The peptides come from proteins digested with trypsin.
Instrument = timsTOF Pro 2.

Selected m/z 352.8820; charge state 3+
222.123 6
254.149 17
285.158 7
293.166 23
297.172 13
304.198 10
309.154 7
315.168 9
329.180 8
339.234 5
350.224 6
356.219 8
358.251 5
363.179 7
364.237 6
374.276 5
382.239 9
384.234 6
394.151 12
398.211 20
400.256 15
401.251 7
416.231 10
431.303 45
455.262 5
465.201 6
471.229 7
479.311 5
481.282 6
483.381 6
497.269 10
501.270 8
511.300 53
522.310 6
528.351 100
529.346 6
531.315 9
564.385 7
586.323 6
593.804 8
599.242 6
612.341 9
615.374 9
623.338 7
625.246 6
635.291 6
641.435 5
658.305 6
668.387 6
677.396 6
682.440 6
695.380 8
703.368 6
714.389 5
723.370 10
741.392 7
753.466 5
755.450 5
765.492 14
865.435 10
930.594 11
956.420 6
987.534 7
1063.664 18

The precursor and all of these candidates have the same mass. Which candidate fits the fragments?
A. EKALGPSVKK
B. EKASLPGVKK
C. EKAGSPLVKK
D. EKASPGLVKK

B = EKASLPGVKK. b and y ions matched: 4 for A, 6 for B, 3 for C and 4 for D.

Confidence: firm
Fragment annotation: 254.149 = int(PGV) | 329.180 = b3 | 374.276 = y3 | 400.256 = y8(2+) | 431.303 = y4 | 528.351 = y5 | 641.435 = y6